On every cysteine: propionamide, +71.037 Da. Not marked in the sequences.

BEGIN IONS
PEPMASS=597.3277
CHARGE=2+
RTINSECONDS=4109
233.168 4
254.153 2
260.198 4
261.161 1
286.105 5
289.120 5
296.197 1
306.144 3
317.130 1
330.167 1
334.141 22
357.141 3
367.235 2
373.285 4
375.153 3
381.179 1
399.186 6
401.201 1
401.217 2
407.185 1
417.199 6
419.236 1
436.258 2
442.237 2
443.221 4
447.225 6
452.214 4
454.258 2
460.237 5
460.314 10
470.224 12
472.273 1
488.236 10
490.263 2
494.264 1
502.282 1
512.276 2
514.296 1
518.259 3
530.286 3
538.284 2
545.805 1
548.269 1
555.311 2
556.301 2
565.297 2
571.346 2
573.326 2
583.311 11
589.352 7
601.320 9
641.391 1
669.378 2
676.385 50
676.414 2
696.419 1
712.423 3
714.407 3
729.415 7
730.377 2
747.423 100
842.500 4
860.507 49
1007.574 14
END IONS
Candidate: DAFLASESLIK
Reliability: 99%
Chemical formula: C54H88N12O18
Calculated mass: 1192.6340 Da
Precursor error: +5.8 ppm
Matched intensity: 70%
Neutral mass: 1192.641 Da
Specificity: one end was not made by the enzyme
Fragment matches: 260.198: y2; 261.161: FL internal; 306.144: a3; 330.167: ESL internal; 334.141: b3; 373.285: y3; 375.153: ASES internal; 401.201: LASE internal; 417.199: SESL internal; 447.225: b4; 460.314: y4; 490.263: a5; 518.259: b5; 571.346: y5-H2O; 589.352: y5; 676.385: y6; 729.415: y7-H2O; 747.423: y7; 842.500: y8-H2O; 860.507: y8; 1007.574: y9

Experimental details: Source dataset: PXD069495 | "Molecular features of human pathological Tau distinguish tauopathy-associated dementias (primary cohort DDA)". Species of origin: Homo sapiens. Recorded for this sample: material: cerebral cortex; clinical group: Alzheimer disease; extract: sarkosyl-insoluble fraction. Enzymatic digestion was performed using trypsin. Instrument: timsTOF Pro.